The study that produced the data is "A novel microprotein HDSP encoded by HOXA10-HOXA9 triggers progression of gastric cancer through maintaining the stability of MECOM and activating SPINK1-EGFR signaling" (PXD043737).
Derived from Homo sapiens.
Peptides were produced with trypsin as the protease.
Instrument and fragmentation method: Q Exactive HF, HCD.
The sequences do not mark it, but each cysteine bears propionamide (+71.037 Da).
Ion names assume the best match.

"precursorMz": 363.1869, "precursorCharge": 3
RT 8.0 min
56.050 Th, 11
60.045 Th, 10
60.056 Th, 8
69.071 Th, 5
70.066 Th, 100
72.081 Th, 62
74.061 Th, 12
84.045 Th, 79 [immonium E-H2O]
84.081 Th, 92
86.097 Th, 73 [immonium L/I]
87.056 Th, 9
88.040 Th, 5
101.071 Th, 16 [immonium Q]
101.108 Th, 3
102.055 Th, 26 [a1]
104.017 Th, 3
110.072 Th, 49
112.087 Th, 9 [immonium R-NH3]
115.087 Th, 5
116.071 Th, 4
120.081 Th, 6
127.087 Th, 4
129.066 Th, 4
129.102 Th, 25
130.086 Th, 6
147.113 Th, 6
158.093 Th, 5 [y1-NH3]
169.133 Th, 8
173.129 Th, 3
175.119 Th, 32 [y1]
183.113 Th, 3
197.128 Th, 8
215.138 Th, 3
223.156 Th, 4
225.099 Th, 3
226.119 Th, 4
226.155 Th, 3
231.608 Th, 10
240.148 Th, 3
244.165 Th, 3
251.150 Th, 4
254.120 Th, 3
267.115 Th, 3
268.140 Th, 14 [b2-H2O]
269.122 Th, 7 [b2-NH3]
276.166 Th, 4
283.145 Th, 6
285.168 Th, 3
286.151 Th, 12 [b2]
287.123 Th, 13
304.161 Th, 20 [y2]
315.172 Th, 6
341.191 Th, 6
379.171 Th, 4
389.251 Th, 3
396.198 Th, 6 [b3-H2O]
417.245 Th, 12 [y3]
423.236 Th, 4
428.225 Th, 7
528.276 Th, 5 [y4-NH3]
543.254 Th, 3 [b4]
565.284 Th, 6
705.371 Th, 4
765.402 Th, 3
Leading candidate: ERQEQLER, almost certain, 98%
Modifications: none
Elemental formula: C43H74N16O17
Theoretical neutral mass: 1086.5418 Da
Mass error: -2.7 ppm
Intensity explained: 36%
Taxon: Homo sapiens
Measured neutral mass: 1086.539 Da
Stretches of unproven order: E1-R2, Q3-E4